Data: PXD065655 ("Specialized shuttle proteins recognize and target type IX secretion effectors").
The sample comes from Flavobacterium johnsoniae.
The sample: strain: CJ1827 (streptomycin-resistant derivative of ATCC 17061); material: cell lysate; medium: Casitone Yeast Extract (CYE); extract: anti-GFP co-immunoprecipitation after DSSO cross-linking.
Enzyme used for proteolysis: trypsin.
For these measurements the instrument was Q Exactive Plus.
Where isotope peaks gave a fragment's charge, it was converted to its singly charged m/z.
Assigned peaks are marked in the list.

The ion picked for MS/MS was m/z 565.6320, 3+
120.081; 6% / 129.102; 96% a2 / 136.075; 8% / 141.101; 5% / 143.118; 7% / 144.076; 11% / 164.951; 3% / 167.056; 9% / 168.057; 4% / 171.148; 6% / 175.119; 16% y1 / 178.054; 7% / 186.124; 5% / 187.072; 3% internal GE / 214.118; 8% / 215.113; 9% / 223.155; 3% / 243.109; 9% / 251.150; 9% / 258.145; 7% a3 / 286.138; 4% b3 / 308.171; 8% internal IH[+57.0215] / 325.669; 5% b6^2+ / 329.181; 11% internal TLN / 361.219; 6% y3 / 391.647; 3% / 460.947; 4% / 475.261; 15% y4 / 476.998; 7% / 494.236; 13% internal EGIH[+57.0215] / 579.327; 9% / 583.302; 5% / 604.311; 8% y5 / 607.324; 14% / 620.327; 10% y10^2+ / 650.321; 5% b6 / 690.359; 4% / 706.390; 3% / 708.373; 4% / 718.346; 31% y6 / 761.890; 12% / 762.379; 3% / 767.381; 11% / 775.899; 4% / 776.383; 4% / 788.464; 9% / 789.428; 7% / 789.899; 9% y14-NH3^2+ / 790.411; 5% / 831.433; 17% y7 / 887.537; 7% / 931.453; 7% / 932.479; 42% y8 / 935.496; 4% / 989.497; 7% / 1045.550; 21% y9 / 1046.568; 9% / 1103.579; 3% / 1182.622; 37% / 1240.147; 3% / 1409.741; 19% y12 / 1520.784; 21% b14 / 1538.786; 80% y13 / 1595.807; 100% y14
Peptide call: VGEGIH[+57.0215]LTLNENSVR (55%) or [+57.0215]-VGEGIHLTLNENSVR (20%) or other (25%)
Same sequence; the site is what is uncertain.
Measured neutral mass: 1693.874 Da